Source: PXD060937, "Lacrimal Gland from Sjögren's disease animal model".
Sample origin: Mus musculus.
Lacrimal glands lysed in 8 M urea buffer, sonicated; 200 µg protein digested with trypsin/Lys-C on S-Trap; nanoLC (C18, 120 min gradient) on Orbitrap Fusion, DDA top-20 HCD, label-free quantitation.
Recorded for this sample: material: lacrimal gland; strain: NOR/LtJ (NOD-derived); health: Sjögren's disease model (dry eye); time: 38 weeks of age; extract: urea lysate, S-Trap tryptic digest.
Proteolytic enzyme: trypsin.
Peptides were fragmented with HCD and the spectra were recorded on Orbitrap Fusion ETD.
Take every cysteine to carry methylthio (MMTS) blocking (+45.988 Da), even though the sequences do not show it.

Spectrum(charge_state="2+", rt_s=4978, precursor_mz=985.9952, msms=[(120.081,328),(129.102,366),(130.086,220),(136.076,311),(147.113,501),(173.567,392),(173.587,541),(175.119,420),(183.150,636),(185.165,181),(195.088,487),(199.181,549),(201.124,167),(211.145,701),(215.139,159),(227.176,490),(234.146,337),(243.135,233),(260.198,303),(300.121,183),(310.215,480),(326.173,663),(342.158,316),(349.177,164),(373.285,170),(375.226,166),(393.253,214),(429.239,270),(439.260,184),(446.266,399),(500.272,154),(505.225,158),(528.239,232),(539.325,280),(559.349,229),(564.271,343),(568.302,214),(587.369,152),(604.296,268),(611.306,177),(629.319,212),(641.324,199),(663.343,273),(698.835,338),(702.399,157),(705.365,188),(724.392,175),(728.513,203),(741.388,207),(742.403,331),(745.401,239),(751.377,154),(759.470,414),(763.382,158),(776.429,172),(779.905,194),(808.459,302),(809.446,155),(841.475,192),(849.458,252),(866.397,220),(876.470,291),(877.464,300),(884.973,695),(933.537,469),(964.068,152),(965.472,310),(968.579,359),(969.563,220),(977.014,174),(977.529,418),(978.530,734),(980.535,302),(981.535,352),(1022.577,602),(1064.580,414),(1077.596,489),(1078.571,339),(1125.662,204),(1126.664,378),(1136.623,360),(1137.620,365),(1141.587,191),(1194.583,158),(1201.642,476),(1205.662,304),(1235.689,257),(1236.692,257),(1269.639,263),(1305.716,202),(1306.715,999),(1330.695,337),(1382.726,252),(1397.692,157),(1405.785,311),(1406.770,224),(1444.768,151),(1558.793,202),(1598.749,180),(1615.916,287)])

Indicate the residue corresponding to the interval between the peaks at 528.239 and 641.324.
The spacing of 113.085 matches leucine or isoleucine (L/I), whose residue mass is 113.084.

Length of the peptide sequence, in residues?
It contains 18 residues.

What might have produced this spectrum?
SDPIDIEHMSSGLTDLLK
Confidence: 99%

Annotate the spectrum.
147.113 (y(1)+ +K); 260.198 (y(2)+ +L); 373.285 (y(3)+ +L); 759.470 (y(7)+); 933.537 (y(9)+ +SS); 1064.580 (y(10)+ +M); 1201.642 (y(11)+ +H); 1330.695 (y(12)+ +E); 1558.793 (y(14)+ +DI); 779.905 (y(14)++); 884.973 (y(16)++ +PI); 300.121 (b(3)+ +SDP); 528.239 (b(5)+ +ID); 641.324 (b(6)+ +I); 1598.749 (b(15)+); 129.102 (y(1)-H2O+); 130.086 (y(1)-NH3+); 876.470 (y(16)-NH3++); 977.014 (p-H2O++)

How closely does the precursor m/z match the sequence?
Computed m/z 985.9906, giving +4.7 ppm error.

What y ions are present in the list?
y1, y2, y3, y7, y9, y10, y11, y12, y14 and y16.